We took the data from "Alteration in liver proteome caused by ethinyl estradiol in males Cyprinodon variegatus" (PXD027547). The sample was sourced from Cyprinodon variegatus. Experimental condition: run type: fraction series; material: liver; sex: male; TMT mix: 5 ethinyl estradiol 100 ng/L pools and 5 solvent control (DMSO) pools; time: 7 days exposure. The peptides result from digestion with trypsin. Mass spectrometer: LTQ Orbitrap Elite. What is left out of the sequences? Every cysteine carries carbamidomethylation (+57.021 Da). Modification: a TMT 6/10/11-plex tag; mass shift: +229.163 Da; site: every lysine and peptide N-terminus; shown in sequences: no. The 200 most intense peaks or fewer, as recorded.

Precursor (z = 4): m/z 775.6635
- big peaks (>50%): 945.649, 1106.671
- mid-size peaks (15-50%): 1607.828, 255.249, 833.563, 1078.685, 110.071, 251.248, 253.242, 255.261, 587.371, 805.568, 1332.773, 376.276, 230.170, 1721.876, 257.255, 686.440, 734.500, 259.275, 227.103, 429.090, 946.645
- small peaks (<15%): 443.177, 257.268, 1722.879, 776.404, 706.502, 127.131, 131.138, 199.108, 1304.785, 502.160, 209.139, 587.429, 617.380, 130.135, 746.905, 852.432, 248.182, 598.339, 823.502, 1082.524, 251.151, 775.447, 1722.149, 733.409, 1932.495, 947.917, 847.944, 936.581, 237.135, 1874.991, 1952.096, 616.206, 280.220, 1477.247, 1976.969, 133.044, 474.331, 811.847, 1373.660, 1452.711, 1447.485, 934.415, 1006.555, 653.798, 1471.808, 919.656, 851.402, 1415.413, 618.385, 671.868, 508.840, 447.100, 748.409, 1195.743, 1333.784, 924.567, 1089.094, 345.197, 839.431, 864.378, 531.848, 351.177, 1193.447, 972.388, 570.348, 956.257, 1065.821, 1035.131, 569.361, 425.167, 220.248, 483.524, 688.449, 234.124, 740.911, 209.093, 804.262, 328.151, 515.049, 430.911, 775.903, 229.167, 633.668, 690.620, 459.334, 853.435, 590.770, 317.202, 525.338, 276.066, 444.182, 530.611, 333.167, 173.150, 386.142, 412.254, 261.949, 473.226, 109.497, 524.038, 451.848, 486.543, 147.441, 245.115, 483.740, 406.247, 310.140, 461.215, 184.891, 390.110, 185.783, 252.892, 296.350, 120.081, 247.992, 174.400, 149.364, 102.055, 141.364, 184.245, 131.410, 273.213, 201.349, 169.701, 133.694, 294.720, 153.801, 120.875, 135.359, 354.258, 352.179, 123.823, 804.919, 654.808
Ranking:
#1 KFVLCPECDNPETDLHVNPK (high)
Elemental formula: C128[13C]12H222N31[15N]3O40S2 | Backbone bonds with an ion: 13 of 19 | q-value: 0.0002 | Measured neutral mass: 3098.625 Da | Residues the ladder does not order: L4-C5, P6-E7, P11-D14, N18-P19
Annotated peaks: E immonium 102.055; H immonium 110.071; F immonium 120.081; reporter 127.131; reporter 130.135; reporter 131.138; C(cam) immonium 133.044; cleaved tag 230.170; internal PET-H2O 310.140; internal PET 328.151; internal HVN 351.177; y1 376.276; internal CDN 390.110; y5^2+ 412.254; internal PETD 443.177; internal PETD isotope 444.182; internal PECD 502.160; y3-H2O 569.361; y3-NH3 570.348; y3 587.371; b1 587.429; internal PECDN 616.206; y4 686.440; a2 706.502; b2 734.500; b8^2+ 746.905; a3 805.568; y5 823.502; b3 833.563; b10-H2O^2+ 852.432; y6 936.581; a5 1078.685; b14^2+ 1082.524; b5 1106.671; a7 1304.785; b7 1332.773; b7 isotope 1333.784; b9 1607.828; b10 1721.876; b10 isotope 1722.879